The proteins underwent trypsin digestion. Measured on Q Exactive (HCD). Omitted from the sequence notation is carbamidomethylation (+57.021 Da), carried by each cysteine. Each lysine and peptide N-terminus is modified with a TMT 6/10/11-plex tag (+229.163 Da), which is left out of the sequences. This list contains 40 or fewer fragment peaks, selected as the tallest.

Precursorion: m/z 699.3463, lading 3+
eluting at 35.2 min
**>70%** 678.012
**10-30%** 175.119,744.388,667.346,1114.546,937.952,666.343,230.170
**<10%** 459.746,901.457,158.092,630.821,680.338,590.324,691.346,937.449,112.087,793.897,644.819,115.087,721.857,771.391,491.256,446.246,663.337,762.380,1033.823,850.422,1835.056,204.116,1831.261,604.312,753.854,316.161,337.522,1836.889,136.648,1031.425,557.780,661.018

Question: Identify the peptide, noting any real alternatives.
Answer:
#1 SEGTSARPGSEAM(+15.99)VASSAR [confident, 99%]

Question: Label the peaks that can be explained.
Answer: [(175.119, "y1"), (491.256, "y5"), (590.324, "y6"), (937.449, "y9"), (446.246, "b2"), (604.312, "b4"), (691.346, "b5"), (762.380, "b6"), (459.746, "b7^2"), (644.819, "b11^2"), (680.338, "b12^2"), (753.854, "b13^2"), (158.092, "y1-17"), (316.161, "y3-17"), (1114.546, "y12-64"), (901.457, "b7-17"), (678.012, "parent-64^3"), (112.087, "immonium R-17"), (230.170, "tag ion")]